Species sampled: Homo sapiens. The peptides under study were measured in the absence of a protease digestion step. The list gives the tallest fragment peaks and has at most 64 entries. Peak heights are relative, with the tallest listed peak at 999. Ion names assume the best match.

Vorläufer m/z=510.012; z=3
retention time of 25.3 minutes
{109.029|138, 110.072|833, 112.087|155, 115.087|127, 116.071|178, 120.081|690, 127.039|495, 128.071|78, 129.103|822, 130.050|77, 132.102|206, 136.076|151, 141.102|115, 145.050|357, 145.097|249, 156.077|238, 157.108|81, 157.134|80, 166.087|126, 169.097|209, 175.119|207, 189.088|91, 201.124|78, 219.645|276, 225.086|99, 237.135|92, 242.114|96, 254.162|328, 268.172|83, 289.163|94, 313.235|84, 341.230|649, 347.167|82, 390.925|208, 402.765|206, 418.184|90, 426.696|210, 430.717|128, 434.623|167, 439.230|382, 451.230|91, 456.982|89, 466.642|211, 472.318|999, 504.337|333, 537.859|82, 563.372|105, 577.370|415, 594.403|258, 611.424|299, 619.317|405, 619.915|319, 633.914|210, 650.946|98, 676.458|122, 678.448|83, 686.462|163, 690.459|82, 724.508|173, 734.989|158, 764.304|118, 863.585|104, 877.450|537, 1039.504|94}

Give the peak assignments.
132.102 [y_1+ +L], 611.424 [y_5+], 724.508 [y_6+ +L], 594.403 [y_10++], 650.946 [y_11++ +L], 686.462 [y_12++ +A], 341.230 [b_3+ +RAL], 219.645 [b_4++ +P], 268.172 [b_5++ +P], 402.765 [b_7++ +LR], 863.585 [y_7-NH3+], 577.370 [b_10-NH3++], 633.914 [b_11-NH3++], 690.459 [b_12-NH3++], 313.235 [a_3+], 504.337 [precursor-NH3+++], 112.087 [immonium R-NH3]

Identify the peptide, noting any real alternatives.
RALPPLRLPRLLL, probability 99%

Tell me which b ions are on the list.
b3, b4, b5 and b7.

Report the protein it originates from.
Vasorin (VASN, Q6EMK4), residues 161 to 173.

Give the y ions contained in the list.
y1, y5, y6, y10, y11 and y12.